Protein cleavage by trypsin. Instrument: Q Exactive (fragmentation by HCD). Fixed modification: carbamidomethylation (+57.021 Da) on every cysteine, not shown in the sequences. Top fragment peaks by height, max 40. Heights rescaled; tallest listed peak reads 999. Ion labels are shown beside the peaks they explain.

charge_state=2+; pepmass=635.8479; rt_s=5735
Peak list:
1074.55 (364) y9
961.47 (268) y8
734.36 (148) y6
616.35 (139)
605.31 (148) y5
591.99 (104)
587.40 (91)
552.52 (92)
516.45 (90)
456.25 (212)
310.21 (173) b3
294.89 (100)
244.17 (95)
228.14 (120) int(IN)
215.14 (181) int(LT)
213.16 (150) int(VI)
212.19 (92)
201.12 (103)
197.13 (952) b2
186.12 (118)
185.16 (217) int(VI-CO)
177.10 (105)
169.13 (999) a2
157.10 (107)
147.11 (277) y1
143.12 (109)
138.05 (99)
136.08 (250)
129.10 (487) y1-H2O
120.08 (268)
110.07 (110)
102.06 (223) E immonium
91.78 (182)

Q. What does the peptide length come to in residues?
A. Number of residues: 11.

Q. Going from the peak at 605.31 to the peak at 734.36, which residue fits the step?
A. Observed 129.05, residue mass 129.04, matched to glutamate (E).

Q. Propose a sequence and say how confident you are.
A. PVINIEDLTEK
Reliability: very strong
Could also be: none close

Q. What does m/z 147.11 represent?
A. The signal at m/z 147.11 is annotated y1: the last residue (K), charge 1+.

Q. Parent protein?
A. Guanine nucleotide-binding protein G(T) subunit gamma-T1 (Gngt1, Q61012), residues 2 to 12.